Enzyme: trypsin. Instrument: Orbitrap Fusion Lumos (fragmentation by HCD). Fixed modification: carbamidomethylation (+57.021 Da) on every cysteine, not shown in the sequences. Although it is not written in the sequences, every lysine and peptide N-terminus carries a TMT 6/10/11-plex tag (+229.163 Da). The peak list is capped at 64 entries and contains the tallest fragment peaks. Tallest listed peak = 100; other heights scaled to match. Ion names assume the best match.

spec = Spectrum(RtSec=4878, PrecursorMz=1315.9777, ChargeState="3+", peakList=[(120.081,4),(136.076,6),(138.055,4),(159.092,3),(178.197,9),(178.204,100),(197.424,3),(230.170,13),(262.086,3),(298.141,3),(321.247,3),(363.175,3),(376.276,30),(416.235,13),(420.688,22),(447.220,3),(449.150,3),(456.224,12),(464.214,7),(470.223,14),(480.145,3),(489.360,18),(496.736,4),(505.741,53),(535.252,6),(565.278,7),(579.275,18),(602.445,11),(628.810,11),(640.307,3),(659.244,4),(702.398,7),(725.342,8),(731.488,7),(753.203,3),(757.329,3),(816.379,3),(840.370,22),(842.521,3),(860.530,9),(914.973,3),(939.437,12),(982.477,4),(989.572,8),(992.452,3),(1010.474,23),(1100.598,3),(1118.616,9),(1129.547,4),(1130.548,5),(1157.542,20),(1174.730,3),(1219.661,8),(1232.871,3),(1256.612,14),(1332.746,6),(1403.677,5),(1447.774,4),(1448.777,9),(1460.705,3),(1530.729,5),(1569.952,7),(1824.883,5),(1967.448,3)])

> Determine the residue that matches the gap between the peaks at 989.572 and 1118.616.
Spacing 129.044 -> glutamate (E), residue mass 129.043.

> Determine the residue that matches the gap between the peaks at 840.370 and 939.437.
Gap 99.067: valine (V), residue mass 99.068.

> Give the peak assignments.
376.28 is y1 +K, 489.36 is y2 +L, 602.45 is y3 +L, 731.49 is y4 +E, 860.53 is y5 +E, 989.57 is y6 +E, 1118.62 is y7 +E, 1219.66 is y8 +T, 1332.75 is y9 +L, 1447.77 is y10 +D, 416.24 is b2 +AD, 725.34 is b5 +HGD, 363.18 is b5^2, 840.37 is b6 +D, 420.69 is b6^2, 939.44 is b7 +V, 470.22 is b7^2, 1010.47 is b8 +A, 505.74 is b8^2, 1157.54 is b9 +F, 579.28 is b9^2, 1256.61 is b10 +V, 628.81 is b10^2, 1403.68 is b11 +F, 1460.71 is b12 +G, 842.52 is y5-H2O, 1100.60 is y7-H2O, 496.74 is b8-H2O^2, 982.48 is a8, 1129.55 is a9, 262.09 is internal M(+15.99)N, 449.15 is internal WDM(+15.99), 120.08 is imm. F, 136.08 is imm. Y, 159.09 is imm. W, 230.17 is cleaved tag, 1130.55 is a9 M+1

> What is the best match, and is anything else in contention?
ADHGDDVAFVFGSYLWDM(+15.99)NLDLTEEEELLK (very strong)

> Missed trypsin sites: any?
No site was missed.

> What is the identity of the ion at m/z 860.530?
The peak at m/z 860.530 belongs to y5, i.e. the last 5 residues (EELLK), charge 1+.

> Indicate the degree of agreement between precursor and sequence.
Error +1.0 ppm vs. calculated m/z 1315.9763.